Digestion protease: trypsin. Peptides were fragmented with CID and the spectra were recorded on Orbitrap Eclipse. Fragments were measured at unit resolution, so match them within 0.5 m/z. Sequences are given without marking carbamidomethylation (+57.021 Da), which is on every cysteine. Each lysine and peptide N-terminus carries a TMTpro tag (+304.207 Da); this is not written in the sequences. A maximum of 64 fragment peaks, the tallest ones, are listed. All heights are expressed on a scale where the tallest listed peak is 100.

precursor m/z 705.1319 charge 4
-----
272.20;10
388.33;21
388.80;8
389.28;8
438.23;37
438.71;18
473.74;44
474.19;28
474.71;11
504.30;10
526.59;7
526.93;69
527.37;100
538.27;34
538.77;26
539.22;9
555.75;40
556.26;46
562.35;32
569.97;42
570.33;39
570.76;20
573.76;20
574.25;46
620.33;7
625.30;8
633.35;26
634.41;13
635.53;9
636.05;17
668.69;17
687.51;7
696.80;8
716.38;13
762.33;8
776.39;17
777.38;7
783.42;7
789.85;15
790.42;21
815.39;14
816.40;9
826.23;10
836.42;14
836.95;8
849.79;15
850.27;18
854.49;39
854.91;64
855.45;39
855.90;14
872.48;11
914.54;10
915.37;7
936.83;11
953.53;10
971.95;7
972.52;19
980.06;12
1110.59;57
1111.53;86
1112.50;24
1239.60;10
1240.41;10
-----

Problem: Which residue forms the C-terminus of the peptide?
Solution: R = arginine.

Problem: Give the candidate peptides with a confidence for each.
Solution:
#1 AEAAEVAEAKEPVVVEDEAPR	0.99

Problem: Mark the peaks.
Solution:
y2: 272.20
b5++: 388.80
y10++: 556.26
y11++: 620.33
y6: 716.38
b5: 776.39
b5 iso1: 777.38
b10++: 790.42
y7: 815.39
y7 iso1: 816.40
y12++: 836.42
b11++: 854.91
y13++: 872.48
y8: 914.54
y8 iso1: 915.37
y14++: 936.83
y15++: 972.52
y10: 1110.59
y11: 1239.60

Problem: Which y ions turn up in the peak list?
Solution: y2, y6, y7, y8, y10, y11, y12, y13, y14 and y15.

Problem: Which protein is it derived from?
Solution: Ribonuclease E (KY5_2715c, A0A291Q8D8), residues 1101 to 1121.